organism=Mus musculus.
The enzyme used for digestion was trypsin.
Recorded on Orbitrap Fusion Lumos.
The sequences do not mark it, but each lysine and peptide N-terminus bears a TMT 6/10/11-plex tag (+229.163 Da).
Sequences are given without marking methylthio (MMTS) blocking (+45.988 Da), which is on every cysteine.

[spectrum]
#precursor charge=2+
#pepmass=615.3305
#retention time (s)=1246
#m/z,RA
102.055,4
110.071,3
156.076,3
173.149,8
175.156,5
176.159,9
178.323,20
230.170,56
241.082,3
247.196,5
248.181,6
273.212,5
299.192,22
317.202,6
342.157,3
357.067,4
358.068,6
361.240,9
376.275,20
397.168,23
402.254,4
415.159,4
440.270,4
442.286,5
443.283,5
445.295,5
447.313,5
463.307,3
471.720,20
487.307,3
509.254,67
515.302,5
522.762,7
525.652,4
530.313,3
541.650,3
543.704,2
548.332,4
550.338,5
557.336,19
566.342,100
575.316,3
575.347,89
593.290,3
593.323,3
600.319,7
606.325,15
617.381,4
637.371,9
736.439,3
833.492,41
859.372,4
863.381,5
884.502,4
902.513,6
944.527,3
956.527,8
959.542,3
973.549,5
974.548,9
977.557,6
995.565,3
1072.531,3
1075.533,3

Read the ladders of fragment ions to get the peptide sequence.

The neutral mass calculated from the precursor m/z 615.3305 and charge 2+ is 1228.646 Da.

y ladder from the C-terminus, baseline water + proton = 19.018:
y1 376.275: +357.257 = K(+229.16)
y2 463.307: +87.032 = S
y3 550.338: +87.031 = S
y4 637.371: +87.033 = S
y5 736.439: +99.068 = V
y6 833.492: +97.053 = P
Difference between MH+ and the last y ion: 396.16 = S(+79.97) with the terminal +229.16

b series from the N-terminal end, starting value H+ (1.007):
b1 397.168: +396.161 = S(+79.97) with the terminal +229.16
b3 593.290: +196.122 = possibly P + V (order not shown)

With a calculated mass of 1228.647 Da, S[Phospho]PVSSSK is the matched peptide.

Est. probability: 0.99
Assignments:
566.342 p-H3PO4++
230.170 intact tag
833.492 y6
397.168 b1
376.275 y1
606.325 p-H2O++
637.371 y4
445.295 y2-H2O
550.338 y3
463.307 y2
736.439 y5
593.290 b3